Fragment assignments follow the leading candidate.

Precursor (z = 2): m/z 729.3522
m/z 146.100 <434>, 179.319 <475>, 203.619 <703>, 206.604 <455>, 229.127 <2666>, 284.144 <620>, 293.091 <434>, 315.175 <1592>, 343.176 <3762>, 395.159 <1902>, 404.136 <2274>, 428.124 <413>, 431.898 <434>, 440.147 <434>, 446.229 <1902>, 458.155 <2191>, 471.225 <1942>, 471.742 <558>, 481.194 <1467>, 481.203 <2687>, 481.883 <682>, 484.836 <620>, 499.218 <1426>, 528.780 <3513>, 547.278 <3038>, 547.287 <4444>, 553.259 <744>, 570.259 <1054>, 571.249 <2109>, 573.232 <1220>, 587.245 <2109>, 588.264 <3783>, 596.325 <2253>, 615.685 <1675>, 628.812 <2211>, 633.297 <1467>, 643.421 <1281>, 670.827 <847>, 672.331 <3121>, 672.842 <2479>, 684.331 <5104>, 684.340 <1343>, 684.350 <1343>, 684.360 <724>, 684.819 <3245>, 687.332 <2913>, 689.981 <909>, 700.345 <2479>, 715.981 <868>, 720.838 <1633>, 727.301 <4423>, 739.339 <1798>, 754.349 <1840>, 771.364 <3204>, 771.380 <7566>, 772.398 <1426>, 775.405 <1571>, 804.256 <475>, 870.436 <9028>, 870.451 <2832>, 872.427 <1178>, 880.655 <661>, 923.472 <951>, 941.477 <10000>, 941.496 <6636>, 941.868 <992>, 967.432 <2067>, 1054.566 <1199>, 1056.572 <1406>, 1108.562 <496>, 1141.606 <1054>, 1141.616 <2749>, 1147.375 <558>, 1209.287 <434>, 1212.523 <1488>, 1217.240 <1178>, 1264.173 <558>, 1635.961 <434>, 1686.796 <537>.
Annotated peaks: 229.13 y(2)-NH3+, 404.14 b(4)+, 446.23 y(4)+, 499.22 b(5)-H2O+, 547.29 y(5)+, 570.26 b(6)-H2O+, 588.26 b(6)+, 628.81 y(12)++, 633.30 b(13)-H2O++, 672.33 y(13)++, 684.34 y(6)+, 687.33 b(7)+, 720.84 p-NH3++, 754.35 y(7)-NH3+, 771.38 y(7)+, 870.44 y(8)+, 923.47 y(9)-H2O+, 941.48 y(9)+, 1054.57 y(10)+, 1141.61 y(11)+
First choice: NSDSLAVSHTAEAR - 0.99
Mods: none; Formula: C58H96N20O24; Calculated monoisotopic mass: 1456.6906 Da; Precursor error: -0.5 ppm; Backbone bonds with an ion: 10 of 13; Protein: histidine kinase (NEF87_004821, A0ABY6HYC7); Residues: 669-682; Organism: Candidatus Lokiarchaeum; Order not fixed by the main ion series: A11-R14

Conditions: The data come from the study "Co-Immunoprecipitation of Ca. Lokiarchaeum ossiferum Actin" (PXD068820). Organism of origin: Candidatus Lokiarchaeum ossiferum. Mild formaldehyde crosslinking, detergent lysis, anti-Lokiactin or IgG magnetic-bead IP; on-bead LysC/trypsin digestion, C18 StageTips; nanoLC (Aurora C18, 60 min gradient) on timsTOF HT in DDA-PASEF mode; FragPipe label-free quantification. Sample conditions: material: formaldehyde-crosslinked cell lysate; treatment: anti-Lokiactin antibody pull-down; extract: immunoprecipitation, on-bead digest. The enzyme used for digestion was trypsin. Instrument of acquisition: timsTOF HT.